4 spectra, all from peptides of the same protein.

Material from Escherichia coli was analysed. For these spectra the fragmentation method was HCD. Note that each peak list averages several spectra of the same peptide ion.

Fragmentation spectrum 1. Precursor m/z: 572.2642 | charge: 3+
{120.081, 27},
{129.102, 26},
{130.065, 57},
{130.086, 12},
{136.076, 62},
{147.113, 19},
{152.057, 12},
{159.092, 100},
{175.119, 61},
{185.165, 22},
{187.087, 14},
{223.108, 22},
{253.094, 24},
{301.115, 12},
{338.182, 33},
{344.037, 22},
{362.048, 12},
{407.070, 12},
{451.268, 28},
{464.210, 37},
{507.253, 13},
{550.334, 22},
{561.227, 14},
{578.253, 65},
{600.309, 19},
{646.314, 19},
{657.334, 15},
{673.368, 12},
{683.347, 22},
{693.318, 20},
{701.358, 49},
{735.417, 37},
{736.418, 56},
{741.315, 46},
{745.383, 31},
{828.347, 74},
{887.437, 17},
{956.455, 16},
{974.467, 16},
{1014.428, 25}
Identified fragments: 175.119 = y1 +R, 464.210 = y4 +SSD, 578.253 = y5 +N, 741.315 = y6 +Y, 828.347 = y7 +S, 1014.428 = y8 +W, 600.309 = b5, 701.358 = b6 +T, 887.437 = b7 +W, 974.467 = b8 +S, 561.227 = y5-NH3, 683.347 = b6-H2O, 956.455 = b8-H2O, 673.368 = a6, 136.076 = immonium Y, 159.092 = immonium W
Putative peptide: LRDNTTWSYNSSDR
Conf.: very strong, 99%

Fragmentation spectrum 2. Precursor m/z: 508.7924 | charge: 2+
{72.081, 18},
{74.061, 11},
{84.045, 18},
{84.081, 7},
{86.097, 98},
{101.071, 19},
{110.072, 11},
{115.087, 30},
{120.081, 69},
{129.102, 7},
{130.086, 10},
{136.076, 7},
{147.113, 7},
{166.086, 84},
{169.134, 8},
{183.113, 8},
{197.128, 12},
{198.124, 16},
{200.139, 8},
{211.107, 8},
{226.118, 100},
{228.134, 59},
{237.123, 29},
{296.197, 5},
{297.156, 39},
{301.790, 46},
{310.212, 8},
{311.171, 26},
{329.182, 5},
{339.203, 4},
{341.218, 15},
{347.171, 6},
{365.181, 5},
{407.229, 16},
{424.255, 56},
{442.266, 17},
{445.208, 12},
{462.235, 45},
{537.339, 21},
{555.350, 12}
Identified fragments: 166.086 = y1 +F, 237.123 = y2 +A, 365.181 = y3 +Q, 462.235 = y4 +P, 228.134 = b2 +LN, 341.218 = b3 +L, 442.266 = b4 +T, 555.350 = b5 +I, 347.171 = y3-H2O, 445.208 = y4-NH3, 211.107 = b2-NH3, 424.255 = b4-H2O, 537.339 = b5-H2O, 200.139 = a2, 198.124 = int(PQ-CO), 226.118 = int(PQ), 297.156 = int(PQA), 311.171 = int(NLT-H2O), 329.182 = int(NLT), 339.203 = int(IPQ), 74.061 = immonium T, 84.045 = immonium Q-NH3, 86.097 = immonium L/I, 101.071 = immonium Q, 120.081 = immonium F
Putative peptide: LNLTIPQAF
Conf.: very strong, 99%

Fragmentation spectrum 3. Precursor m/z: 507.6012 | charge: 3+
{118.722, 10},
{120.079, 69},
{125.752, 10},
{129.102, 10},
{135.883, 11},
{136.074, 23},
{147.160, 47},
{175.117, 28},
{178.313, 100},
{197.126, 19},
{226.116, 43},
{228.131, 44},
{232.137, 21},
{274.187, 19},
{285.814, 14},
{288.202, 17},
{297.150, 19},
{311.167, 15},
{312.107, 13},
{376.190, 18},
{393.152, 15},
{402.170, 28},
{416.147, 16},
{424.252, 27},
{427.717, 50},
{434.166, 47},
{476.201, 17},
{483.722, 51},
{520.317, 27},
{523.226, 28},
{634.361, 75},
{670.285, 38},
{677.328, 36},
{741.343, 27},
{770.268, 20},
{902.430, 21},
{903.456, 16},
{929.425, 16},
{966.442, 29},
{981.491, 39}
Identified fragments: 175.117 = y1 +R, 376.190 = y3 +SN, 523.226 = y4 +M[+15.9949], 670.285 = y5 +F, 741.343 = y6 +A, 966.442 = y8 +PQ, 483.722 = y8++, 228.131 = b2 +LN, 677.328 = y6-CH4SO, 902.430 = y8-CH4SO, 424.252 = b4-H2O, 297.150 = int(PQA), 120.079 = immonium F
Putative peptide: LNLTIPQAFM[+15.9949]SNR
Conf.: very strong, 99%

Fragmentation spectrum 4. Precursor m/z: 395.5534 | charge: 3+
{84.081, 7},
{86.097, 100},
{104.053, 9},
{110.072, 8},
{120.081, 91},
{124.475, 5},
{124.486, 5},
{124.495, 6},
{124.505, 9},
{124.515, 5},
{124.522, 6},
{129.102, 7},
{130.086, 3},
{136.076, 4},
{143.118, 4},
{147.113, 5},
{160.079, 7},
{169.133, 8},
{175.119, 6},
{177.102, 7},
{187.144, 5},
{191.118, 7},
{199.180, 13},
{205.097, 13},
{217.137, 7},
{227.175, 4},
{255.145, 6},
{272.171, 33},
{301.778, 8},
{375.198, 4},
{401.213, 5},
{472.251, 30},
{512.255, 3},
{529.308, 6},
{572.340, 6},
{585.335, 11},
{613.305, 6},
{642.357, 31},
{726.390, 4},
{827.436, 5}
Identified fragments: 147.113 = y1 +K, 375.198 = y3 +NN, 512.255 = y4 +H, 613.305 = y5 +T, 726.390 = y6 +L, 827.436 = y7 +T, 227.175 = b2 +LL, 129.102 = y1-H2O, 130.086 = y1-NH3, 199.180 = a2, 84.081 = immonium K-NH3, 86.097 = immonium L/I, 104.053 = immonium M, 110.072 = immonium H
Putative peptide: LLMTLTHNNK
Conf.: very strong, 99%

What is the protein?
Outer membrane usher protein FimD (fimD, P30130).

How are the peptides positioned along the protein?
LNLTIPQAF (156-164), LNLTIPQAFMSNR (156-168), LRDNTTWSYNSSDR (222-235), LLMTLTHNNK (798-807).

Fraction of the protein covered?
Coverage 4% (37/878 residues).